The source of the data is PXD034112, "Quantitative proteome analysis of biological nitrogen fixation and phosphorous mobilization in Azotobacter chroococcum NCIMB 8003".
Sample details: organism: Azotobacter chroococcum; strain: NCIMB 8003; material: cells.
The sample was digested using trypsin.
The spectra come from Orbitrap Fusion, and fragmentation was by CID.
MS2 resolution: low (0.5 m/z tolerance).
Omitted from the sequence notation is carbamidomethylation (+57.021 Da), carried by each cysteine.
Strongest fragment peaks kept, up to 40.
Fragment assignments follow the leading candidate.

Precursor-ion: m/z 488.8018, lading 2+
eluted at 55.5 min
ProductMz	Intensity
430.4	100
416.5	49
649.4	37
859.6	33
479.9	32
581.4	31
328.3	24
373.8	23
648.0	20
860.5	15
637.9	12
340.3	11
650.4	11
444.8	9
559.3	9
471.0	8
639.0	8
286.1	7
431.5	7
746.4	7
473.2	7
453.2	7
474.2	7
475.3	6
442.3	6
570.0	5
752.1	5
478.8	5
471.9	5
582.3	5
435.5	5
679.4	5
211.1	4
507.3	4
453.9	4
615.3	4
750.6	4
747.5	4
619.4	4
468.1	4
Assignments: b8²⁺ = 430.4 | b6 = 649.4 | b8 = 859.6 | prec-H2O²⁺ = 479.9 | y3 = 328.3 | b7²⁺ = 373.8 | b8 iso1 = 860.5 | b6 iso1 = 650.4 | b7 = 746.4 | y7 = 750.6 | b7 iso1 = 747.5
Proposed sequence: ILHVGEPLV, 90%
Modifications: none; Formula: C46H77N11O12; Calculated mass: 975.5753 Da; Precursor error: +14.0 ppm; Matched intensity: 53%; Backbone bonds with an ion: 4 of 8; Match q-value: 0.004; Precursor neutral mass: 975.589 Da; Stretches of unproven order: H3-E6